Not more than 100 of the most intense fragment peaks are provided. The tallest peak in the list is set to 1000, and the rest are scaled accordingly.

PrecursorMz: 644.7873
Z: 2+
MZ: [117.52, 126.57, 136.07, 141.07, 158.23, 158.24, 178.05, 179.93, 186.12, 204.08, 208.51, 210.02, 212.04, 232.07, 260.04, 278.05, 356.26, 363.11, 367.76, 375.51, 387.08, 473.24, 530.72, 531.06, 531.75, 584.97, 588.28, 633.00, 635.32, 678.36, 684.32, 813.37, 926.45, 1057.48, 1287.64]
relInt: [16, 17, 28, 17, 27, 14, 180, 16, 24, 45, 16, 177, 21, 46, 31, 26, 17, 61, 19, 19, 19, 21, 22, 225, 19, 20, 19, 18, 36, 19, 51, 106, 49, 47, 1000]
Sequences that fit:
1. C(+57.02)AMLEYTTGSR	0.90
Explained intensity: 17%; Backbone bonds with an ion: 4 of 10; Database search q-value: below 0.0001; From protein: General transcription factor 3C polypeptide 1 (GTF3C1, Q12789); Protein positions: 1091-1101; Species: Homo sapiens; Residues the ladder does not order: C1-A2, Y6-R11
Fragment ions: {"136.07": "imm(Y)", "204.08": "a2", "232.07": "b2", "363.11": "b3", "684.32": "y6", "813.37": "y7", "926.45": "y8", "1057.48": "y9"}

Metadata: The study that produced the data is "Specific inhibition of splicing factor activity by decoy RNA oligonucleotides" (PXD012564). Organism: Homo sapiens. Digestion was done with trypsin. The peptides were measured on Q Exactive. Fragments with a clear isotope pattern were recalculated as singly charged ions.